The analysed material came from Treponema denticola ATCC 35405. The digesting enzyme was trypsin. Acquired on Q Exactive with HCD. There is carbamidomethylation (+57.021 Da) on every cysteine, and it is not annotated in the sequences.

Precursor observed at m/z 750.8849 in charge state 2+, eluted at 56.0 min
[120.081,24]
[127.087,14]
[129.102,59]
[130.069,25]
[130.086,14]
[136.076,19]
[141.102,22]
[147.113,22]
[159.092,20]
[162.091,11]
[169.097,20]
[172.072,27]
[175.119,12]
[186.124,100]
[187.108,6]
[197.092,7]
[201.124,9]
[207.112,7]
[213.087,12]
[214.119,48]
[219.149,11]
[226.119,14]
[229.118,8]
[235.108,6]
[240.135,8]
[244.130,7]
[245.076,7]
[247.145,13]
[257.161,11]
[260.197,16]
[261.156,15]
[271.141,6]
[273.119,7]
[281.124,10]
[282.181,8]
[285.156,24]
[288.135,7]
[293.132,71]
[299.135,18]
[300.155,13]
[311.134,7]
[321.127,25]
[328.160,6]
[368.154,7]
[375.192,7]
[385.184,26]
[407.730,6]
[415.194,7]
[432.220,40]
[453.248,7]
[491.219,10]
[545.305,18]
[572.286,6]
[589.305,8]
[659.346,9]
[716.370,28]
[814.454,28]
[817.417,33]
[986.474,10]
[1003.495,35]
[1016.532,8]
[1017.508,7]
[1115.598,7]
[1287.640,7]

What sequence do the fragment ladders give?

The precursor at m/z 750.8849 with charge 2+ has a neutral mass of 1499.755 Da.

y ions, from the C-terminus, starting at water plus a proton (19.018):
y1 147.113: +128.095 = K
y2 261.156: +114.043 = N
y4 432.220: +171.064 = maybe G + N; order not shown
y5 545.305: +113.085 = L/I
y6 659.346: +114.041 = N
y7 716.370: +57.024 = G
y8 817.417: +101.047 = T
y9 1003.495: +186.078 = W
y? 1287.640: +284.145 = maybe F + H, or Q + R; order not shown
Subtracting the last y ion from MH+: 213.12 = maybe G + R, or N + V; order not shown

Reading from the N-terminal end, the b series starts at a proton (1.007):
b2 214.119: +213.112 = maybe G + R, or N + V; order not shown
b3 328.160: +114.041 = N
b4 385.184: +57.024 = G

Between the cleavages of b 385.184 and y 1003.495, by the precursor mass: 113.09 = L/I

What the steps support is [gap 213.112]NGLWTGNL[gap 171.064]NK; they leave the rest open. L is written for L/I.

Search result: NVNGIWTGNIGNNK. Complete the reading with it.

NV weighs 213.111, for the gap of 213.112.
GN weighs 171.064, for the gap of 171.064.
Its calculated mass is 1499.748 Da, and the precursor gives 1499.755.

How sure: near certain, 99%
Annotation: y1-H2O+ (129.102), y1-NH3+ (130.086), y1+ (147.113), Imm-W (159.092), int. NG (172.072), a2+ (186.124), b2-NH3+ (197.092), b2+ (214.119), y2-NH3+ (244.130), y2+ (261.156), int. VNG (271.141), int. TGN (273.119), int. NGI (285.156), int. WT (288.135), b3-NH3+ (311.134), b3+ (328.160), b4-NH3+ (368.154), b4+ (385.184), y4-NH3+ (415.194), y4+ (432.220), y5+ (545.305), y6+ (659.346), y7+ (716.370), y8+ (817.417), y9-NH3+ (986.474), y9+ (1003.495), y12+ (1287.640)